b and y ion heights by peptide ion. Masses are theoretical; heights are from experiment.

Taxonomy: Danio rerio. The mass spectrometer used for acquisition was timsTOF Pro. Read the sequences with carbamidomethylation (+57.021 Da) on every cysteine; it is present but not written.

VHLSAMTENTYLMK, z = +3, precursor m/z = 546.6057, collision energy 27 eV
237.1346 | 37% b2; 278.1533 | 22% y2; 320.1678 | 68% b6 2+; 350.2187 | 60% b3
370.6916 | 53% b7 2+; 385.1993 | 57% y6 2+; 391.2374 | 55% y3; 437.2507 | 15% b4
492.2344 | 29% b9 2+; 500.2444 | 39% y8 2+; 508.2878 | 100% b5; 554.3007 | 46% y4
565.7646 | 36% y9 2+; 639.3283 | 60% b6; 655.3484 | 16% y5; 740.3760 | 27% b7
769.3913 | 22% y6; 869.4186 | 43% b8; 898.4339 | 19% y7; 983.4615 | 16% b9
999.4816 | 7% y8

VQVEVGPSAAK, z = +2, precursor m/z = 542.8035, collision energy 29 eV
218.1499 | 4% y2; 228.1343 | 17% b2; 289.1870 | 13% y3; 327.2027 | 22% b3
376.2191 | 12% y4; 456.2453 | 28% b4; 473.2718 | 25% y5; 530.2933 | 100% y6
555.3137 | 9% b5; 629.3617 | 27% y7; 758.4043 | 22% y8; 857.4727 | 29% y9
938.4942 | 8% b10

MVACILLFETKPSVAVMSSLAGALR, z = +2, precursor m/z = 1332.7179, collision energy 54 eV
231.1162 | 35% b2; 288.2030 | 14% y2; 302.1533 | 25% b3; 416.2616 | 24% y4
462.1839 | 57% b4; 487.2987 | 40% y5; 575.2680 | 9% b5; 600.3828 | 21% y6
687.4148 | 11% y7; 688.3521 | 62% b6; 774.4468 | 41% y8; 801.4362 | 40% b7
905.4873 | 100% y9; 948.5045 | 20% b8; 1004.5557 | 9% y10; 1075.5929 | 22% y11
1077.5471 | 37% b9; 1178.5948 | 26% b10; 1261.6932 | 32% y13; 1306.6898 | 11% b11
1358.7461 | 14% y14; 1486.8411 | 73% y15; 1587.8887 | 10% y16

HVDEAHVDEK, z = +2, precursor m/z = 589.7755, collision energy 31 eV
237.1346 | 31% b2; 276.1554 | 80% y2; 352.1616 | 79% b3; 391.1823 | 62% y3
481.2041 | 54% b4; 490.2508 | 42% y4; 552.2413 | 100% b5; 627.3097 | 18% y5
689.3002 | 38% b6; 698.3468 | 41% y6; 788.3686 | 39% b7; 827.3893 | 46% y7
903.3955 | 82% b8; 942.4163 | 73% y8; 1032.4381 | 9% b9; 1041.4847 | 31% y9

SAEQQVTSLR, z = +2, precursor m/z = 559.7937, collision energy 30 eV
288.1190 | 7% b3; 288.2030 | 17% y2; 375.2350 | 15% y3; 416.1776 | 8% b4
476.2827 | 100% y4; 544.2361 | 19% b5; 575.3511 | 63% y5; 643.3046 | 15% b6
703.4097 | 64% y6; 831.3843 | 7% b8; 831.4683 | 28% y7; 960.5109 | 27% y8

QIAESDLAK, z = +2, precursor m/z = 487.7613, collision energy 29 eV
218.1499 | 29% y2; 242.1499 | 29% b2; 313.1870 | 14% b3; 331.2340 | 62% y3
446.2609 | 22% y4; 533.2930 | 92% y5; 644.2886 | 24% b6; 662.3356 | 20% y6
733.3727 | 100% y7; 828.4098 | 18% b8; 846.4567 | 13% y8

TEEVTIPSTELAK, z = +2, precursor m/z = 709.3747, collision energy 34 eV
231.0975 | 51% b2; 331.2340 | 46% y3; 360.1401 | 98% b3; 459.2086 | 53% b4
460.2766 | 22% y4; 560.2562 | 33% b5; 561.3243 | 17% y5; 648.3563 | 12% y6
673.3403 | 58% b6; 745.4091 | 100% y7; 857.4251 | 8% b8; 858.4931 | 26% y8
959.5408 | 39% y9; 1058.6093 | 17% y10; 1187.6519 | 14% y11

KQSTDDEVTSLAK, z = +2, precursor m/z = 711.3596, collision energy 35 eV
218.1499 | 25% y2; 257.1608 | 69% b2; 331.2340 | 60% y3; 344.1928 | 52% b3
418.2660 | 59% y4; 445.2405 | 50% b4; 519.3137 | 100% y5; 560.2675 | 71% b5
618.3821 | 35% y6; 675.2944 | 48% b6; 747.4247 | 49% y7; 804.3370 | 45% b7
862.4517 | 91% y8; 903.4054 | 25% b8; 977.4786 | 45% y9; 1004.4531 | 38% b9
1078.5262 | 14% y10; 1091.4851 | 11% b10; 1165.5583 | 11% y11; 1275.6063 | 16% b12
1293.6168 | 12% y12